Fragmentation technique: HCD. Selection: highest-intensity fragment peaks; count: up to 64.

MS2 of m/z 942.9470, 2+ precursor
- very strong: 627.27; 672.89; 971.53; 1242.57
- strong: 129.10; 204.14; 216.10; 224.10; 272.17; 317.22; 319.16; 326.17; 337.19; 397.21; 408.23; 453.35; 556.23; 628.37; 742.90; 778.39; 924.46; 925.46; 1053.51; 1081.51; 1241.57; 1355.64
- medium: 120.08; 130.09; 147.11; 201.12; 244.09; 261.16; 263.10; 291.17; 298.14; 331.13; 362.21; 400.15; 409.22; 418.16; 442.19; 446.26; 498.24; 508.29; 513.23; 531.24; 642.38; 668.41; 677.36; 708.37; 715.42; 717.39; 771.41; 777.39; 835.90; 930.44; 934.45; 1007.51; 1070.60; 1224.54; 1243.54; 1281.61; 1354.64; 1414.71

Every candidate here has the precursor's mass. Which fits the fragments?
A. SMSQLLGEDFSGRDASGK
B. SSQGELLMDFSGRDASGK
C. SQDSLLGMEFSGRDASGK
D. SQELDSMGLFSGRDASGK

C
b and y ions matched: 6 for A, 6 for B, 13 for C and 7 for D.

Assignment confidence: 99%
Interpreted peaks: imm F (120.08); y1-H2O (129.10); y1-NH3 (130.09); y1 (147.11); y2 (204.14); b2 (216.10); y3 (291.17); b3 (331.13); y4 (362.21); b4-H2O (400.15); b4 (418.16); b5-H2O (513.23); b5 (531.24); y8 (777.39); y9 (924.46); y9 iso1 (925.46); y10 (1053.51); y12-NH3 (1224.54); y12 (1241.57); y12 iso1 (1242.57); y13 (1354.64); y13 iso1 (1355.64)